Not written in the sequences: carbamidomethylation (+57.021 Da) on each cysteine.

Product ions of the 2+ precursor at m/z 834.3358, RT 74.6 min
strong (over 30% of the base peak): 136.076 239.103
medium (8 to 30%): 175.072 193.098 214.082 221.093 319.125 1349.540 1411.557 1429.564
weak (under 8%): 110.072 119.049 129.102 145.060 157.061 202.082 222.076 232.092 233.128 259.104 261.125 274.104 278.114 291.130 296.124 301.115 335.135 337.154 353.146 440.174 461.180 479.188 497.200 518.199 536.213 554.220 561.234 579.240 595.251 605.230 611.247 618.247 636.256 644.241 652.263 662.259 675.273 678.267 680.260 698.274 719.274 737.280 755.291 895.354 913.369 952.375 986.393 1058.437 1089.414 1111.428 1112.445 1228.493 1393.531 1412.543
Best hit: SSGSPYGGGYGSGGGSGGYG
Confidence: almost certain, 99%
PTMs: none
Elemental formula: C69H94N20O29
Matched intensity: 80%
Protein: Heterogeneous nuclear ribonucleoprotein A3 (HNRNPA3, P51991)
Residues: 355-374
Protein's organism: Homo sapiens
Precursor neutral mass: 1666.657 Da
Residues whose order the peaks leave open: P5-Y6, G8-Y10, Y19-G20
What each peak is: 136.076 imm. Y, 145.060 internal SG, 157.061 b2-18, 175.072 b2, 202.082 internal GSG, 214.082 b3-18, 221.093 y2-18, 232.092 b3, 233.128 internal PY-28, 239.103 y2, 259.104 internal GSGG, 261.125 internal PY, 278.114 y3-18, 291.130 a4, 296.124 y3, 301.115 b4-18, 319.125 b4, 335.135 y4-18, 353.146 y4, 440.174 y5, 479.188 y6-18, 497.200 y6, 536.213 y7-18, 554.220 y7, 561.234 b6-18, 579.240 b6, 595.251 internal PYGGGY, 611.247 y8, 618.247 b7-18, 636.256 b7, 675.273 b8-18, 680.260 y9-18, 698.274 y9, 737.280 y10-18, 755.291 y10, 895.354 b10-18, 913.369 b10, 952.375 b11-18, 1089.414 y14, 1228.493 b15, 1349.540 y16, 1411.557 b18-18, 1429.564 b18

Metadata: In terms of species, the sample is from Homo sapiens. Sample details: material: prostate tissue (FFPE radical prostatectomy); extract: whole cell protein extract, SAX fractionated; method: Super-SILAC spike-in reference, Q Exactive. Fragmentation was carried out by HCD.